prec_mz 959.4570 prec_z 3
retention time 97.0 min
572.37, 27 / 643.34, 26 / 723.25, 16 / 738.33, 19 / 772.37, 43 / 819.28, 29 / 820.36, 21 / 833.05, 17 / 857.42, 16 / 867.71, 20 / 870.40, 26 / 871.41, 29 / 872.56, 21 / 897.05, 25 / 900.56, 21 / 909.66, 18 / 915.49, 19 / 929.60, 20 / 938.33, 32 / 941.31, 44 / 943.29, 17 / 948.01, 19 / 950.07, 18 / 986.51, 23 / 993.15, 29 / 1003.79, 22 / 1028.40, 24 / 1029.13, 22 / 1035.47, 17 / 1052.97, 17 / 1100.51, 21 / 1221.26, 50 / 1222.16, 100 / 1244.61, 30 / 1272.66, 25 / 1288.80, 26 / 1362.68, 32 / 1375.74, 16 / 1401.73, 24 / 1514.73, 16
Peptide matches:
1) NPGDEPIFTSTLELDM[Oxidation]NDVEASLAGPK (prob. 0.90)
Error: +2.0 ppm
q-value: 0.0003
Protein: Aconitate hydratase A (acnA, P25516)
Residues whose order the peaks leave open: N1-I7, T9-L12, D15-M16, S22-A24, G25-K27
Fragment ions: 772.37: y_8+; 1362.68: y_13+; 871.41: y_9+; 572.37: y_6+; 1288.80: b_24++; 643.34: y_7+; 870.40: b_8+; 1272.66: b_12+; 1401.73: b_13+; 986.51: y_10+; 1003.79: b_18++ or y_19++; 1100.51: y_11+; 872.56: y_9+ iso1; 738.33: y_14++; 1052.97: b_19++; 723.25: b_7+; 1514.73: b_14+

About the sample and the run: Organism of origin: Escherichia coli. The study asks how formylation or acetylation of initiator methionines affects their oxidation and their enzymatic reduction by methionine sulfoxide reductases. These two runs appear to be in vitro assays of a formylated MobB N-terminal substrate reduced by MsrA or by MsrB. Sample conditions: method: C18 nanoLC, Orbitrap Fusion Lumos, positive mode, DDA CID. The peptides come from proteins digested with trypsin. The technique used to fragment the peptides was CID. Fragment masses are of low resolution, good to about 0.5 m/z.